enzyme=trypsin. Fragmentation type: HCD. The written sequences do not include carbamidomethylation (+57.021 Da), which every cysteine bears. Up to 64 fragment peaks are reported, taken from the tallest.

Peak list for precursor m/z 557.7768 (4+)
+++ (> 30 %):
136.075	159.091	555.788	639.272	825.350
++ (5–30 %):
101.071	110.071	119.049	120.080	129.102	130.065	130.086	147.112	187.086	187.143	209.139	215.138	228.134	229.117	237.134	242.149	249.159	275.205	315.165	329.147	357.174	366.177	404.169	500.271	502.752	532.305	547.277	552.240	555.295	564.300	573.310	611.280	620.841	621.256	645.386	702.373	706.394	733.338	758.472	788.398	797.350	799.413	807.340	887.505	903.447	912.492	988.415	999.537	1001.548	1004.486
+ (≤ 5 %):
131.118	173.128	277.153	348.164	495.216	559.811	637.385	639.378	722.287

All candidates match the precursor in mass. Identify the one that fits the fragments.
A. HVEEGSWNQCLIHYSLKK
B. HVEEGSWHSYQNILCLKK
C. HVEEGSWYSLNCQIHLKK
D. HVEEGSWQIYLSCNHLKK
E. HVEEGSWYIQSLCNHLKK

E: HVEEGSWYIQSLCNHLKK. Totals of matched b and y ions: 9 for A, 9 for B, 11 for C, 12 for D and 16 for E.

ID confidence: confident
Identified fragments:
101.071 imm. Q
110.071 imm. H
129.102 y1-H2O
130.086 y1-NH3
136.075 imm. Y
147.112 y1
159.091 imm. W
209.139 a2
229.117 internal VE
237.134 b2
242.149 internal IQ
249.159 internal YI-CO
275.205 y2
277.153 internal YI
348.164 b3-H2O
366.177 b3
404.169 b7-H2O²⁺
495.216 b4
500.271 y8²⁺
552.240 b5
555.295 y9-H2O²⁺
555.788 y9-NH3²⁺
564.300 y9²⁺
611.280 a6
620.841 y10²⁺
621.256 b6-H2O
639.272 b6
702.373 y11²⁺
797.350 a7
799.413 y6
807.340 b7-H2O
825.350 b7
912.492 y7
988.415 b8
999.537 y8